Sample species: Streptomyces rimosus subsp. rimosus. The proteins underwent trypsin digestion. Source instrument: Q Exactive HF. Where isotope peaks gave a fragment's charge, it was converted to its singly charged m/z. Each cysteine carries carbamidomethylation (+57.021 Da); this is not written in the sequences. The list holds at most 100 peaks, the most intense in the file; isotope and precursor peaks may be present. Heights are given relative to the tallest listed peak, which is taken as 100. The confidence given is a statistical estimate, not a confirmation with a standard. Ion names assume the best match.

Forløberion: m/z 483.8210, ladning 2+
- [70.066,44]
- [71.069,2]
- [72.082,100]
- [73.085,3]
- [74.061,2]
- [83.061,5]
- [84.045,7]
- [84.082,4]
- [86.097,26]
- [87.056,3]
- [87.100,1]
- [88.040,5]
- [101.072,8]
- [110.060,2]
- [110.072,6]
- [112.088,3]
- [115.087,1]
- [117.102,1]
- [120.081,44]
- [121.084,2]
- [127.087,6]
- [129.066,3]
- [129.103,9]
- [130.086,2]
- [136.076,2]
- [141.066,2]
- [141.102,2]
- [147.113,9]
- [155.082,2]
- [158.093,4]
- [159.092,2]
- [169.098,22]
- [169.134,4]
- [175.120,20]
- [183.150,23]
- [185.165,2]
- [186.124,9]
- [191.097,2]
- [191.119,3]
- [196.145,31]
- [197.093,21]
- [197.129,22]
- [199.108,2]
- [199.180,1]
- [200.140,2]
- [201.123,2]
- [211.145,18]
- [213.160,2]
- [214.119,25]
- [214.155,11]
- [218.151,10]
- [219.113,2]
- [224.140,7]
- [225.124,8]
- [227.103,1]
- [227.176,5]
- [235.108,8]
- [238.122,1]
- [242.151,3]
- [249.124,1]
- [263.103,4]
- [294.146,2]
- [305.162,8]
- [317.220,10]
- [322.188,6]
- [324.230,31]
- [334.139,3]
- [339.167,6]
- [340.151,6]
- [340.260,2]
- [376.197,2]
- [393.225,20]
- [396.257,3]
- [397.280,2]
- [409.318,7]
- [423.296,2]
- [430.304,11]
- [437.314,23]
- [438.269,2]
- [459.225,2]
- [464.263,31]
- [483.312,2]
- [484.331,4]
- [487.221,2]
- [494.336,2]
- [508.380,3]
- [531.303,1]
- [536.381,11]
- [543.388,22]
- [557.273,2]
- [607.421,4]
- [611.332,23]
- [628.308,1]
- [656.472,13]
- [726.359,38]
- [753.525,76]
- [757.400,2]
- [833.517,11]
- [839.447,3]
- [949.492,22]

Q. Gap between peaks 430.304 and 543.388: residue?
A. The residue mass of leucine or isoleucine (L/I) is 113.084, which matches the gap of 113.084.

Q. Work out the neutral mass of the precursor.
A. By the relation M = (m/z − 1.00728) × 2, M is 965.627 Da.

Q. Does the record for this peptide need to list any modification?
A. None.

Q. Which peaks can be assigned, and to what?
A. imm V at 72.082, y7 at 753.525, imm P at 70.066, int. PLL at 324.230, imm L/I at 86.097, b2 at 214.119, int. PLLL at 437.314, y5 at 543.388, b2-NH3 at 197.093, y6 at 656.472, y4 at 430.304, int. PLLLV at 536.381, y2 at 218.151, y3 at 317.220, a2 at 186.124, y1 at 147.113, y1-H2O at 129.103, int. PLLLVA at 607.421, imm K-NH3 at 84.082, imm N at 87.056, imm V+i at 73.085, y1-NH3 at 130.086, int. LLL at 340.260, y2-H2O at 200.140, y2-NH3 at 201.123, b3-NH3 at 294.146, int. LLVA at 397.280, imm P+i at 71.069, int. NPLL at 438.269, imm L/I+i at 87.100

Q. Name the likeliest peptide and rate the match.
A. VNPLLLVAK
Assignment confidence: 0.99